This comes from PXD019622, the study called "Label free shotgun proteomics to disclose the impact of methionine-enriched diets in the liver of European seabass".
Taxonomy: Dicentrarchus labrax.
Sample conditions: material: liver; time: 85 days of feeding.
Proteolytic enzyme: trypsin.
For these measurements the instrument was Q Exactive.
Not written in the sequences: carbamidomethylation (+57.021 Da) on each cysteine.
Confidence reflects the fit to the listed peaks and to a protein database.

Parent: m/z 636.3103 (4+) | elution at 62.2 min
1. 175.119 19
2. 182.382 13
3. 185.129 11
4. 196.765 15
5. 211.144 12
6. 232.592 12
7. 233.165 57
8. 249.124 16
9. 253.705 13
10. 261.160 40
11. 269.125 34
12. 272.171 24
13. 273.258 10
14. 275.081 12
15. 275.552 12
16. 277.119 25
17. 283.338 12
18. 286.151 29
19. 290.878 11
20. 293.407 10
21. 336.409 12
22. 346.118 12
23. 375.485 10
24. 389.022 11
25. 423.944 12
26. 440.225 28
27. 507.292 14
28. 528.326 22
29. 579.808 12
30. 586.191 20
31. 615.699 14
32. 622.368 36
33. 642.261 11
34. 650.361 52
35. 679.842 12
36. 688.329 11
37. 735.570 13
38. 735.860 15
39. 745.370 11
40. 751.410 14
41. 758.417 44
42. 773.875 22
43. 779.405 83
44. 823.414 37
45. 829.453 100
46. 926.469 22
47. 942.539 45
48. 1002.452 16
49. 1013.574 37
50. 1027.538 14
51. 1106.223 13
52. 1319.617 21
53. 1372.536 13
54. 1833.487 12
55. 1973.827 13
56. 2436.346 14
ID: ERPGPIEFEECNAAIATEGAKPR (0.90)
Modified residues: only the fixed ones; Chemical formula: C108H172N32O37S; Mass error: -6.3 ppm; Intensity explained: 58%; Bonds covered: 13 of 22; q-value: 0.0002; Source protein: F-BAR domain only protein 2 (fcho2, A0A8P4GQS4); Species: Dicentrarchus labrax
Fragment assignments:
m/z 175.119: y1
m/z 185.129: internal-AI
m/z 211.144: internal-PI
m/z 249.124: internal-EF-CO
m/z 269.125: b2-NH3
m/z 272.171: y2
m/z 275.081: internal-CN
m/z 277.119: internal-EF
m/z 286.151: b2
m/z 346.118: internal-CNA
m/z 440.225: b4
m/z 507.292: y10²⁺
m/z 528.326: y5
m/z 622.368: a6
m/z 650.361: b6
m/z 679.842: y13²⁺
m/z 735.860: y14-NH3²⁺
m/z 751.410: a7
m/z 758.417: y7
m/z 779.405: b7
m/z 829.453: y8
m/z 926.469: b8
m/z 942.539: y9
m/z 1013.574: y10